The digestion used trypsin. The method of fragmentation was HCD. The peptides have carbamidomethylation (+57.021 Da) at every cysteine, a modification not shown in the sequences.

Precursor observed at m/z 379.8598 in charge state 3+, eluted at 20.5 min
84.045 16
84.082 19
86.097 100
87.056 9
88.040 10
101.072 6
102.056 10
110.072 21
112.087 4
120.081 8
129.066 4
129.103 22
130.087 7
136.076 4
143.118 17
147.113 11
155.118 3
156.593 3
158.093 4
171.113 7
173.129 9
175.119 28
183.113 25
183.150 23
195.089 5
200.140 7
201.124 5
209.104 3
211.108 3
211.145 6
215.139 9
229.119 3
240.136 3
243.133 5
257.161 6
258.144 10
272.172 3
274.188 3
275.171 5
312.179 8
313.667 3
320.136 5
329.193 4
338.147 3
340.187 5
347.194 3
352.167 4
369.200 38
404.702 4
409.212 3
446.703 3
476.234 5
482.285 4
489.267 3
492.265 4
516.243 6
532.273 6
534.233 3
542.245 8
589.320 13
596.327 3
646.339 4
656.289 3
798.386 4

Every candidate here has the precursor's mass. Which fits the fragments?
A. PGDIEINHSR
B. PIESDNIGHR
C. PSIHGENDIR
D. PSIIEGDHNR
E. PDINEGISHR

Best fit: B
The counts of b and y ions that match are 2 for A, 11 for B, 3 for C, 1 for D and 3 for E.

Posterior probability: 99%
Annotated peaks: immonium E-H2O (84.045); immonium L/I (86.097); immonium N (87.056); immonium D (88.040); immonium E (102.056); immonium H (110.072); immonium R-NH3 (112.087); IG-CO internal (143.118); y2++ (156.593); y1-NH3+ (158.093); IG internal (171.113); y1+ (175.119); a2+ (183.150); GH internal (195.089); b2+ (211.145); IE-CO internal (215.139); IE internal (243.133); y2+ (312.179); b3+ (340.187); y3+ (369.200); b4-H2O+ (409.212); y4+ (482.285); b5+ (542.245); y5+ (596.327); b6+ (656.289); y7+ (798.386)